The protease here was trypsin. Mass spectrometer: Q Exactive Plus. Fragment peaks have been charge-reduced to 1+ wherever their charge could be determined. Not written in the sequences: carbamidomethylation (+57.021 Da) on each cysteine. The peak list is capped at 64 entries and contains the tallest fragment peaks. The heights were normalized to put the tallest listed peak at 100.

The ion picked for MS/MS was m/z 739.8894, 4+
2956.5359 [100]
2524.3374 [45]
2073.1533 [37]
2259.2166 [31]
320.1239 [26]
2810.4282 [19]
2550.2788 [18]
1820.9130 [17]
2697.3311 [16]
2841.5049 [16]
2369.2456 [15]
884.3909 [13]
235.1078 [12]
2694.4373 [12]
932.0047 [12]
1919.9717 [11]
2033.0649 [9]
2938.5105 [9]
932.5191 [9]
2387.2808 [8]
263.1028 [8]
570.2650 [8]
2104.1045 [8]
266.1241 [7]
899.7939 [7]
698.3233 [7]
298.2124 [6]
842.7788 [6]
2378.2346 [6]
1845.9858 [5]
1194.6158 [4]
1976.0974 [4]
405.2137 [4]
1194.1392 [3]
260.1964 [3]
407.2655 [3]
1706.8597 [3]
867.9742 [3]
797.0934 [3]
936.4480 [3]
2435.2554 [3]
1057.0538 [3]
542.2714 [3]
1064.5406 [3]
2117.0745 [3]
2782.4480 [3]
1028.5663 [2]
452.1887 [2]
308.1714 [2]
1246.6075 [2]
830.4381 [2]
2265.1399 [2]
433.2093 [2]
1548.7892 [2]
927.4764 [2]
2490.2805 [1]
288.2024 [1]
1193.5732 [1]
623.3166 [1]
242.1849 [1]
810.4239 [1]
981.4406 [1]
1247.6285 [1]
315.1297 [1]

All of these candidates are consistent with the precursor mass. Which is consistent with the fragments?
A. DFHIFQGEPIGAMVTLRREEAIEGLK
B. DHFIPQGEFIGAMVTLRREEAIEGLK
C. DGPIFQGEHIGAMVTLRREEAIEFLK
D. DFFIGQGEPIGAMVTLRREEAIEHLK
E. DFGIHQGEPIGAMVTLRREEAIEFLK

E: DFGIHQGEPIGAMVTLRREEAIEFLK. In terms of matched b and y ions, the counts are 7 for A, 5 for B, 11 for C, 7 for D and 23 for E.

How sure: 99%
Fragment matches:
y2: 260.1964
y3: 407.2655
y14^2: 867.9742
y16^2: 932.0047
y17: 1976.0974
y18: 2073.1533
y20: 2259.2166
y21: 2387.2808
y21^2: 1194.1392
y22: 2524.3374
y24: 2694.4373
y25: 2841.5049
b2: 263.1028
b3: 320.1239
b4: 433.2093
b5: 570.2650
b6: 698.3233
b8: 884.3909
b9: 981.4406
b23: 2550.2788
b24: 2697.3311
b24^3: 899.7939
b25: 2810.4282
y2-H2O: 242.1849
y16-NH3: 1845.9858
y18-NH3^2: 1028.5663
y21-H2O: 2369.2456
a2: 235.1078
a4: 405.2137
a5: 542.2714
a25: 2782.4480
precursor: 2956.5359
HQ internal: 266.1241
GIH internal: 308.1714
QGE internal: 315.1297
HQGE internal: 452.1887